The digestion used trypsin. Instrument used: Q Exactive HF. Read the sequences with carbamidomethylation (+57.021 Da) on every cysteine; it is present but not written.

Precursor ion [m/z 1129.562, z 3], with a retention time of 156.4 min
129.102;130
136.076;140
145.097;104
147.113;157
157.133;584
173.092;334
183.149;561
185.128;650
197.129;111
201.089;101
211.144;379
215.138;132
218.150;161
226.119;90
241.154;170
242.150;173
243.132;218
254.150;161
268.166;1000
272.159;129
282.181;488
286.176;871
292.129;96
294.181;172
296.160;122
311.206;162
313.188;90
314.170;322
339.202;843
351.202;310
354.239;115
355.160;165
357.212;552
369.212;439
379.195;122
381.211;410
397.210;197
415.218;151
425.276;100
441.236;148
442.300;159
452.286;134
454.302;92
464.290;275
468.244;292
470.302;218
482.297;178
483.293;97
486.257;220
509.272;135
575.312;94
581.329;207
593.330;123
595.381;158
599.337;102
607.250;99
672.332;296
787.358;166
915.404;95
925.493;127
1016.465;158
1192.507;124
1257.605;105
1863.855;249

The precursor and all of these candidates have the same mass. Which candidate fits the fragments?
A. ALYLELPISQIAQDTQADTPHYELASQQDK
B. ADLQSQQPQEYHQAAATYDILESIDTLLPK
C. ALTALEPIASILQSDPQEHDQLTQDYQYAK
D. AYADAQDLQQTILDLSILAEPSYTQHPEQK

The peptide is ALTALEPIASILQSDPQEHDQLTQDYQYAK (C).

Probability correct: 0.99
Peak labels: 268.166 b3-H2O, 286.176 b3, 339.202 b4-H2O, 185.128 b2, 157.133 a2, 183.149 internal PI-CO, 357.212 b4, 282.181 internal PIA, 369.212 internal PIAS, 381.211 y3, 211.144 internal PI, 173.092 internal TA, 314.170 internal ALE, 672.332 y5, 1863.855 y15, 470.302 b5, 243.132 internal LE, 581.329 b6-H2O, 482.297 internal PIASI, 242.150 internal LQ, 787.358 y6, 355.160 internal PQE, 254.150 internal IAS-H2O, 218.150 y2, 442.300 a5, 595.381 internal PIASIL, 1016.465 y8, 147.113 y1, 415.218 internal TALE, 136.076 immonium Y, 509.272 y4, 452.286 b5-H2O, 215.138 internal LT, 129.102 y1-H2O, 272.159 internal IAS, 296.160 internal ALE-H2O, 197.129 internal LT-H2O, 1257.605 y10, 145.097 internal TA-CO, 599.337 b6, 292.129 internal YQ, 226.119 internal PQ